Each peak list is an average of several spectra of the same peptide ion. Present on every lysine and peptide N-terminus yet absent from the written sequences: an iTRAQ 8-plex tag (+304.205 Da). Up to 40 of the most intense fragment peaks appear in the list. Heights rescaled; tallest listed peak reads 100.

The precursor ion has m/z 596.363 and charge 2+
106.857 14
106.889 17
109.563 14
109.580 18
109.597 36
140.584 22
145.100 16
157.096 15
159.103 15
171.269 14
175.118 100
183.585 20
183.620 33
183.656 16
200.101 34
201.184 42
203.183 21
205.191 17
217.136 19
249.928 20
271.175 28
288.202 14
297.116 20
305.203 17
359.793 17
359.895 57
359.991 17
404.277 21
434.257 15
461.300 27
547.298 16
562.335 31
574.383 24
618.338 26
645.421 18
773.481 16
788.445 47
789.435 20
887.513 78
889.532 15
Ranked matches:
1. VGLAQMLR, 99%
Formula: C45[13C]7H94N15[15N]O13S
Matched intensity: 38%
Residues the ladder does not order: none
Fragment matches: [(175.118, "y1+"), (200.101, "internal-AQ"), (271.175, "y2-NH3+"), (288.202, "y2+"), (404.277, "b1+"), (461.300, "b2+"), (547.298, "y4+"), (574.383, "b3+"), (618.338, "y5+"), (645.421, "b4+"), (773.481, "b5+"), (788.445, "y7+"), (789.435, "y7+ M+1")]

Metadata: The sample originates from Arabidopsis thaliana. Fragmentation was done with HCD.